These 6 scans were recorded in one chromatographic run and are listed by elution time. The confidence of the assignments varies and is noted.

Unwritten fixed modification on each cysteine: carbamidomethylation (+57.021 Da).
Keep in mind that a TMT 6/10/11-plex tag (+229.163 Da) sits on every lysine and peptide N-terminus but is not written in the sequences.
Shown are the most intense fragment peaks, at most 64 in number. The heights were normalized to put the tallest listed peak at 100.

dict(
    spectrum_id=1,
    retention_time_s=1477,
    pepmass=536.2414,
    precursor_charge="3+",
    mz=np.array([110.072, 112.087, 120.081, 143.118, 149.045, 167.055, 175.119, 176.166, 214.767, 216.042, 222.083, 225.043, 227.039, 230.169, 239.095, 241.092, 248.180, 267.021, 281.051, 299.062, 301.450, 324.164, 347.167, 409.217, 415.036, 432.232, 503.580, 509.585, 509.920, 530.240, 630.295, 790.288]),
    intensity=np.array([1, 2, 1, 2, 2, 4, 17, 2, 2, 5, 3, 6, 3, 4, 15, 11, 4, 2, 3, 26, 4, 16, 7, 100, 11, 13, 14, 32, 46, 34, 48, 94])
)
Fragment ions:
175.119 → y_1
347.167 → y_3
324.164 → y_6++
409.217 → y_8++
432.232 → b_2
790.288 → b_4
630.295 → y_6-NH3
503.580 → prec-H3PO4+++
530.240 → prec-H2O+++
112.087 → Imm-R-NH3
216.042 → Imm-Y(ph)
230.169 → intact tag
Best candidate: SDY[Phospho]DGIGSRGDR
Confidence in the match: 0.90
Other candidates: none
Mass error: +2.3 ppm; Share of listed intensity explained: 66%; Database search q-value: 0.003; From protein: ATP-dependent RNA helicase DDX3X (DDX3X, O00571)

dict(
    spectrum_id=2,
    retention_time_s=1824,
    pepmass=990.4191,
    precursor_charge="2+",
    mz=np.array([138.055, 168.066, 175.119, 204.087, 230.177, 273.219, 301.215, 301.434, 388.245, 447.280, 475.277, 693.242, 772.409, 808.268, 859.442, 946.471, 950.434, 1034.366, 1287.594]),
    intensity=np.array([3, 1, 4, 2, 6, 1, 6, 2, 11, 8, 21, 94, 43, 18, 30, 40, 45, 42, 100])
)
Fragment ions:
175.119 → y_1
693.242 → y_5
808.268 → y_6
1034.366 → y_8
388.245 → b_2
475.277 → b_3
772.409 → b_6
859.442 → b_7
946.471 → b_8
1287.594 → b_11
447.280 → a_3
Best candidate: ASSPAESSPEDSGY[Phospho]MR
Confidence in the match: 0.99
Other candidates: none
Mass error: +2.7 ppm; Share of listed intensity explained: 86%; From protein: Insulin receptor substrate 2 (IRS2, Q9Y4H2)

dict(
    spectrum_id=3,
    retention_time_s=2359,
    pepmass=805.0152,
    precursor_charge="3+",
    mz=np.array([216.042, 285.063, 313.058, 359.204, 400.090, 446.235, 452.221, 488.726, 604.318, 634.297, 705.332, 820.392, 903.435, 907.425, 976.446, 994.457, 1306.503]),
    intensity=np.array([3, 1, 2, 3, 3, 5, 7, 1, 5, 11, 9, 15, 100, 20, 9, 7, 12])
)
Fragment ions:
359.204 → y_3
446.235 → y_4
634.297 → y_6
705.332 → y_7
903.435 → y_9
452.221 → y_9++
604.318 → b_4
820.392 → b_6
907.425 → b_7
994.457 → b_8
976.446 → b_8-H2O
216.042 → Imm-Y(ph)
Best candidate: TASDTDSSY[Phospho]CIPTAGMSPSR
Confidence in the match: 0.75
Other candidates: TASDTDSS[Phospho]YCIPTAGMSPSR - 0.15
The peaks do not settle the modification site.
From protein: GRB2-associated-binding protein 1 (GAB1, Q13480)

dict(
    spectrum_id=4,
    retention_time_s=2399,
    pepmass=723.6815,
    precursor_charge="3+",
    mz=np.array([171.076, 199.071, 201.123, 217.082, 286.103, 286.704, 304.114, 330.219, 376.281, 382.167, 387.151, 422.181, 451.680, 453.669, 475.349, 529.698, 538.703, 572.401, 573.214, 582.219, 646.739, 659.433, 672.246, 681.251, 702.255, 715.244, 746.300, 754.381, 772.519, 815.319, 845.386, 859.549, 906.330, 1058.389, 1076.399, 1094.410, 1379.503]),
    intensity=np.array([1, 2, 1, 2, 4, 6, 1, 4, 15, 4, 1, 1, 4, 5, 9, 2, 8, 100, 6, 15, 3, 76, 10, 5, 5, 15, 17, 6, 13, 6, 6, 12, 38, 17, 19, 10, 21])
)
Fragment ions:
376.281 → y_1
475.349 → y_2
572.401 → y_3
286.704 → y_3++
659.433 → y_4
330.219 → y_4++
772.519 → y_5
859.549 → y_6
746.300 → b_4
906.330 → b_5
1094.410 → b_7
1076.399 → b_7-H2O
1379.503 → b_10-H2O
199.071 → int. SE-H2O
201.123 → int. SL
217.082 → int. SE
286.103 → int. SES-H2O
304.114 → int. SES
Best candidate: DY[Phospho]TGCSTSESLSPVK
Confidence in the match: 0.99
Other candidates: none
Mass error: +5.2 ppm; Share of listed intensity explained: 74%; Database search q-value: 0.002; From protein: Myelin protein zero-like protein 1 (MPZL1, O95297)

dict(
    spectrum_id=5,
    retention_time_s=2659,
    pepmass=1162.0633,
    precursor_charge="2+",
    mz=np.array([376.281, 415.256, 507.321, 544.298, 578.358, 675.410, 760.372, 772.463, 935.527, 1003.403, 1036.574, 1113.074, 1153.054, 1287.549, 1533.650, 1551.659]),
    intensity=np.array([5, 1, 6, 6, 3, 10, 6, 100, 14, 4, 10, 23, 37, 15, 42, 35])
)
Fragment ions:
376.281 → y_1
507.321 → y_2
578.358 → y_3
675.410 → y_4
772.463 → y_5
935.527 → y_6
1036.574 → y_7
415.256 → b_2
544.298 → b_3
760.372 → b_5
1003.403 → b_6
1287.549 → b_9
1551.659 → b_11
1533.650 → b_11-H2O
1113.074 → prec-H3PO4++
1153.054 → prec-H2O++
Best candidate: GQESEY[Phospho]GNITYPPAMK
Confidence in the match: 0.99
Other candidates: none
Mass error: +4.8 ppm; Share of listed intensity explained: 100%; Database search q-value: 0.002; From protein: Tyrosine-protein phosphatase non-receptor type 6 (PTPN6, P29350)

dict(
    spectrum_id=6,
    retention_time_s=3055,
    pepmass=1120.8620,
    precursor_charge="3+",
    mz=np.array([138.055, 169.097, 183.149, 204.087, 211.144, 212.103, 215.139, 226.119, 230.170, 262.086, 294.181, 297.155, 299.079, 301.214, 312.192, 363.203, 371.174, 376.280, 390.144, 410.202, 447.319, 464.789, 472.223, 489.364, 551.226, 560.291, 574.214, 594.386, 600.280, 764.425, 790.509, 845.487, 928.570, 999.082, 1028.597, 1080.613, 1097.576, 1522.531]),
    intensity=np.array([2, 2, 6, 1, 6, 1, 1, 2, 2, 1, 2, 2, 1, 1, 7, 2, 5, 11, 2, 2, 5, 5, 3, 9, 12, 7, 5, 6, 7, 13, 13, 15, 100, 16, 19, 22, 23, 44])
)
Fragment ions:
376.280 → y_1
489.364 → y_2
928.570 → y_6
464.789 → y_6++
764.425 → y_11++
560.291 → b_4
1522.531 → b_11
183.149 → int. PI-CO
211.144 → int. PI
212.103 → int. NP
215.139 → int. IT
226.119 → int. QP
262.086 → int. CT
294.181 → int. PIT-H2O
312.192 → int. PIT
371.174 → int. PLC
390.144 → int. CTQ
472.223 → int. TPLC
600.280 → int. PLCTQ
230.170 → intact tag
Best candidate: ASGDY[Phospho]DNDCTNPITPLCTQPDQVIK
Confidence in the match: 0.90
Other candidates: none
Mass error: +5.5 ppm; Share of listed intensity explained: 62%; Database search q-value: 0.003; From protein: WD repeat-containing protein 48 (WDR48, Q8TAF3)

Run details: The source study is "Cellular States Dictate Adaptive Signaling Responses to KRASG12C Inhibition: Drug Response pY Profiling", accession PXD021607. The material is from Homo sapiens. Cells lysed in denaturing buffer, reduced/alkylated, trypsin digested, desalted; anti-phosphotyrosine (pY-1000) immunoprecipitation, TMT labelling, IMAC enrichment; nanoLC-MS/MS on Q Exactive HF-X with TMT quantification. Sample conditions: material: KRAS G12C lung cancer cell lines; genotype: KRAS G12C; extract: phosphotyrosine peptide enrichment (anti-pY-1000 and IMAC). Peptides were produced with trypsin as the protease.